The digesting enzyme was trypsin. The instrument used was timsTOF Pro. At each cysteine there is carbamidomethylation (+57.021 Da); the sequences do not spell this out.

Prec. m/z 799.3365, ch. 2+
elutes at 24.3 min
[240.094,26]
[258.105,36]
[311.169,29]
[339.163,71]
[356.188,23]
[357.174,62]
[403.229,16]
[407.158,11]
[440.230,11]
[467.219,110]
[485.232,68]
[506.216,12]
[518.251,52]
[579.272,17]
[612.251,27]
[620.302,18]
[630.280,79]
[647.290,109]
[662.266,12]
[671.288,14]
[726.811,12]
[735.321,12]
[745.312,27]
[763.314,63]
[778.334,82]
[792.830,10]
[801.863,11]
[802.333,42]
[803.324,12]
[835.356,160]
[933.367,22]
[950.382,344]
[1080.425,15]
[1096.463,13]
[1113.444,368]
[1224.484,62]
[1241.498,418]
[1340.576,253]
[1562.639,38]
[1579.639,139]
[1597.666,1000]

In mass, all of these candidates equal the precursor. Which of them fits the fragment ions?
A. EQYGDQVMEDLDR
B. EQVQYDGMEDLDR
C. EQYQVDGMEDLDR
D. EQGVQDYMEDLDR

Result: B, EQVQYDGMEDLDR. A count of matched b and y ions gives 7 for A, 14 for B, 10 for C and 7 for D.

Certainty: 99%
Fragment matches: y3 at 403.23; y4 at 518.25; y5 at 647.29; y6 at 778.33; y7 at 835.36; y8 at 950.38; y9 at 1113.44; y10 at 1241.50; y11 at 1340.58; b2 at 258.11; b3 at 357.17; b4 at 485.23; b6 at 763.31; b9 at 1080.43; y10-NH3 at 1224.48; y10-H2O++ at 612.25; y11-NH3++ at 662.27; b2-H2O at 240.09; b3-H2O at 339.16; b4-H2O at 467.22; b5-H2O at 630.28; b6-H2O at 745.31; b7-H2O at 802.33; b7-NH3 at 803.32; b8-H2O at 933.37; a6 at 735.32; parent at 1597.67; internal-QVQ at 356.19